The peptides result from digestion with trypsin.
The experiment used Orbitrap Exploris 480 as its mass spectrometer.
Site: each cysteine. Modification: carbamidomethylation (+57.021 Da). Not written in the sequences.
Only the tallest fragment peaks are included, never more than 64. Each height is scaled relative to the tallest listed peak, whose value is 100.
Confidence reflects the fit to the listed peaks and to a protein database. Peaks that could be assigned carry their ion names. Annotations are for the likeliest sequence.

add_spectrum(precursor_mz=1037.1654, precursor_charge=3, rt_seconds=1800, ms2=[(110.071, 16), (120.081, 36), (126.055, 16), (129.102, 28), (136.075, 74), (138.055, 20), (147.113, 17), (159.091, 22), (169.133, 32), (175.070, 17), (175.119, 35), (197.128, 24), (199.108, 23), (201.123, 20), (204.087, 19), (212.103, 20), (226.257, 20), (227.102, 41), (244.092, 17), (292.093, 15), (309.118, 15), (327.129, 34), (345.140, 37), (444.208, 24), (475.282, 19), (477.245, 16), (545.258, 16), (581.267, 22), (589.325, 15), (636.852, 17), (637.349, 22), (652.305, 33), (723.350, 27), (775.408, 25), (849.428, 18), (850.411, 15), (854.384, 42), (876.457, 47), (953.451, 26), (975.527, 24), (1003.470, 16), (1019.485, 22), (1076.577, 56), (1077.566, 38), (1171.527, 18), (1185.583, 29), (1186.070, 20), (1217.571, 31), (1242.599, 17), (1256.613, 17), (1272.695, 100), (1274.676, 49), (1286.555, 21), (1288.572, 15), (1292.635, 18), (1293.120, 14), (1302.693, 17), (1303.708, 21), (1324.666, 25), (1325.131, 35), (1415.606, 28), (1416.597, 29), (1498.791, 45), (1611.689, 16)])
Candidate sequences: not identified